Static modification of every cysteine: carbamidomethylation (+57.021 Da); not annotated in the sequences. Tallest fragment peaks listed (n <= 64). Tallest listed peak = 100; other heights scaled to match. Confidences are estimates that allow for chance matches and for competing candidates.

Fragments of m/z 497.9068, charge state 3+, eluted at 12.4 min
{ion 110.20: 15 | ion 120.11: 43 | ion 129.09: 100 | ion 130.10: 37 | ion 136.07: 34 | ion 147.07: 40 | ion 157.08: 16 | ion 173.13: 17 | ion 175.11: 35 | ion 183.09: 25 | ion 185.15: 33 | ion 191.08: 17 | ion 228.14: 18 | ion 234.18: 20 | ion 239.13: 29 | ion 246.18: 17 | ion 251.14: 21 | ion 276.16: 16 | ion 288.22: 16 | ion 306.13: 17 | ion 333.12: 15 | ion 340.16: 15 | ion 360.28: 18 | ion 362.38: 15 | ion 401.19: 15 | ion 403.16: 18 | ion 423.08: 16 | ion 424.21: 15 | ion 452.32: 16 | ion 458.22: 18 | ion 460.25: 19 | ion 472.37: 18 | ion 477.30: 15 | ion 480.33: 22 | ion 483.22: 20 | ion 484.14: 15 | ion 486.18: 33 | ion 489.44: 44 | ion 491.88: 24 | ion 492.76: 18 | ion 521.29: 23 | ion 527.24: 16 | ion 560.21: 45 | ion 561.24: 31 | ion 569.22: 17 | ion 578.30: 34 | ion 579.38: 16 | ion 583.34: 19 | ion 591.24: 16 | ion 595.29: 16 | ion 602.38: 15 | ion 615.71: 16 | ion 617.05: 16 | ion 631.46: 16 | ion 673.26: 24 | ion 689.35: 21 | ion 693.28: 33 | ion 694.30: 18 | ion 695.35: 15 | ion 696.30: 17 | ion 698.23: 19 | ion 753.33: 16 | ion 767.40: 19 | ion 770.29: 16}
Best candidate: THTTQETDGFQVK [0.99]
PTMs: none
Molecular formula: C63H98N18O24
Matched intensity: 38%
Cleavages seen: 10 of 12
Protein match: Brahma-associated protein of 60 kDa (Bap60, Q9VYG2)
Taxon: Drosophila melanogaster
Residues the ladder does not order: T4-Q5, F10-Q11
Peak assignments:
{ion 110.20: 15 "imm. H" | ion 120.11: 43 "imm. F" | ion 129.09: 100 "y1-H2O" | ion 130.10: 37 "none" | ion 136.07: 34 "none" | ion 147.07: 40 "y1" | ion 157.08: 16 "none" | ion 173.13: 17 "none" | ion 175.11: 35 "none" | ion 183.09: 25 "none" | ion 185.15: 33 "none" | ion 191.08: 17 "none" | ion 228.14: 18 "y2-H2O" | ion 234.18: 20 "none" | ion 239.13: 29 "b2" | ion 246.18: 17 "y2" | ion 251.14: 21 "none" | ion 276.16: 16 "none" | ion 288.22: 16 "none" | ion 306.13: 17 "none" | ion 333.12: 15 "none" | ion 340.16: 15 "b3" | ion 360.28: 18 "none" | ion 362.38: 15 "none" | ion 401.19: 15 "none" | ion 403.16: 18 "none" | ion 423.08: 16 "none" | ion 424.21: 15 "none" | ion 452.32: 16 "none" | ion 458.22: 18 "none" | ion 460.25: 19 "none" | ion 472.37: 18 "none" | ion 477.30: 15 "none" | ion 480.33: 22 "none" | ion 483.22: 20 "none" | ion 484.14: 15 "none" | ion 486.18: 33 "b9²⁺" | ion 489.44: 44 "none" | ion 491.88: 24 "none" | ion 492.76: 18 "none" | ion 521.29: 23 "y4" | ion 527.24: 16 "none" | ion 560.21: 45 "b10²⁺ or y5-H2O" | ion 561.24: 31 "none" | ion 569.22: 17 "b5" | ion 578.30: 34 "y5" | ion 579.38: 16 "y5 iso1" | ion 583.34: 19 "none" | ion 591.24: 16 "none" | ion 595.29: 16 "none" | ion 602.38: 15 "none" | ion 615.71: 16 "none" | ion 617.05: 16 "none" | ion 631.46: 16 "none" | ion 673.26: 24 "b12²⁺" | ion 689.35: 21 "none" | ion 693.28: 33 "y6" | ion 694.30: 18 "y6 iso1" | ion 695.35: 15 "none" | ion 696.30: 17 "y12²⁺" | ion 698.23: 19 "b6" | ion 753.33: 16 "none" | ion 767.40: 19 "none" | ion 770.29: 16 "none"}

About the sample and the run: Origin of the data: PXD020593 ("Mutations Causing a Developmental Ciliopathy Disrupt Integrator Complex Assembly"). Organisms in this study: Drosophila melanogaster and Homo sapiens. The proteins were cleaved with trypsin. Mass spectrometer used: Orbitrap Fusion. Fragments were measured at unit resolution, so match them within 0.5 m/z.